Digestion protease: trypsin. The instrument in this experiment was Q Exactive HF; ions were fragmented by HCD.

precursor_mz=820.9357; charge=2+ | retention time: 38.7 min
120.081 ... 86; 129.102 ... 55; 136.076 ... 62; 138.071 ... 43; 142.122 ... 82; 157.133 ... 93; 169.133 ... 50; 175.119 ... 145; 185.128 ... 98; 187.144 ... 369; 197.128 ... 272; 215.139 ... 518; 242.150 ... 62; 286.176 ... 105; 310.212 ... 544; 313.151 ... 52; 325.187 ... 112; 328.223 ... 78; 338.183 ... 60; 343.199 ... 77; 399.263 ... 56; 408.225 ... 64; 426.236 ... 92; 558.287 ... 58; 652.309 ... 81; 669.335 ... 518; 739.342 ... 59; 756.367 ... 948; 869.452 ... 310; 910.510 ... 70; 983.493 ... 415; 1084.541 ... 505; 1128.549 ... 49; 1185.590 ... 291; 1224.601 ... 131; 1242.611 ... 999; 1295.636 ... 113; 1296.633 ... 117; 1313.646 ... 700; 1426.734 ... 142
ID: LTIAGTTNISPSFYR 99%
Modified residues: none
Elemental formula: C74H117N19O23
Error: -0.1 ppm
Cleavages seen: 11 of 14
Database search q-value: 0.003
Precursor neutral mass: 1639.857 Da
What each peak is:
* 120.081 = imm F
* 136.076 = imm Y
* 157.133 = int IA-CO
* 175.119 = y1
* 185.128 = int IA
* 187.144 = a2
* 197.128 = b2-H2O
* 215.139 = b2
* 242.150 = int IAG
* 286.176 = int TIA
* 310.212 = b3-H2O
* 328.223 = b3
* 338.183 = y2
* 343.199 = int TIAG
* 399.263 = b4
* 652.309 = y5-NH3
* 669.335 = y5
* 739.342 = y6-NH3
* 756.367 = y6
* 869.452 = y7
* 983.493 = y8
* 1084.541 = y9
* 1185.590 = y10
* 1224.601 = y11-H2O
* 1242.611 = y11
* 1295.636 = y12-H2O
* 1296.633 = y12-H2O M+1
* 1313.646 = y12
* 1426.734 = y13